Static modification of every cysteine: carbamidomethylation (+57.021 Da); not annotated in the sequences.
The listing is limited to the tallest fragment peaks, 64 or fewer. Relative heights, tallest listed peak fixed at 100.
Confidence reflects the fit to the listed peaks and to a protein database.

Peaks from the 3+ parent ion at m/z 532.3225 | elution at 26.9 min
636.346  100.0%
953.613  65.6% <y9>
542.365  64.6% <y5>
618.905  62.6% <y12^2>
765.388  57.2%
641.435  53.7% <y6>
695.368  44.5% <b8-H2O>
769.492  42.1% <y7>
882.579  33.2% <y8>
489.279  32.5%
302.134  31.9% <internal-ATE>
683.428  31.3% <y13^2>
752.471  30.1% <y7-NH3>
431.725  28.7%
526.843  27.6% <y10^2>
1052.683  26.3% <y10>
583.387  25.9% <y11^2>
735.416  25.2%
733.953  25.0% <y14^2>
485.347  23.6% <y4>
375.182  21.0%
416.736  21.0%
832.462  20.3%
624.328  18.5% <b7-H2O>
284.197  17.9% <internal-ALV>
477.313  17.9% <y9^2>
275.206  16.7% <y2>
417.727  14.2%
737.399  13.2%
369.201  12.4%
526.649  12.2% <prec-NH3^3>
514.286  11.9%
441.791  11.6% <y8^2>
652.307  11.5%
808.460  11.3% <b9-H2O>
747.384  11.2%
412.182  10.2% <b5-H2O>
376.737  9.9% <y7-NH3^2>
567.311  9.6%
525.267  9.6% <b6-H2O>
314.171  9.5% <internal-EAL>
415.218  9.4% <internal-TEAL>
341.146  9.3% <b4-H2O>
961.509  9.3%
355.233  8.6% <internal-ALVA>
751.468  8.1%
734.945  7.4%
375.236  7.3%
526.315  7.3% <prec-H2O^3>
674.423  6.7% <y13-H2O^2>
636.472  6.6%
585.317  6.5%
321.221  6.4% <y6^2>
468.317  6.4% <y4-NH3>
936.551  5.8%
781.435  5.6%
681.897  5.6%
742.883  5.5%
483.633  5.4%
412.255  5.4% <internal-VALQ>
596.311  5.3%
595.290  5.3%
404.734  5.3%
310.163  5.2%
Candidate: GATEALVALQVGPLKK (0.99)
Formula: C72H127N19O21
Share of listed intensity explained: 62%
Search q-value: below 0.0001
Source protein: DUF2169 domain-containing protein (BHS09_35790, A0AAE6G6K7)
Taxon: Myxococcus xanthus
Residues whose order the peaks leave open: G1-A2, P13-L14
Probable second peptide in the scan: GGTEHLGLPVFNTVR, charge 3, m/z 532.95; its peaks: 375.236 [y3] | 489.279 [y4] | 636.346 [y5] | 652.307 [b7] | 735.416 [y6] | 765.388 [b8] | 832.462 [y7] | 961.509 [b10]

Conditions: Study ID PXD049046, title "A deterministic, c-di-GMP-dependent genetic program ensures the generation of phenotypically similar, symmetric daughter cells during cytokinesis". The sample is from Myxococcus xanthus. Cleaved with trypsin. MS instrument: Orbitrap Exploris 480 | fragmentation: HCD.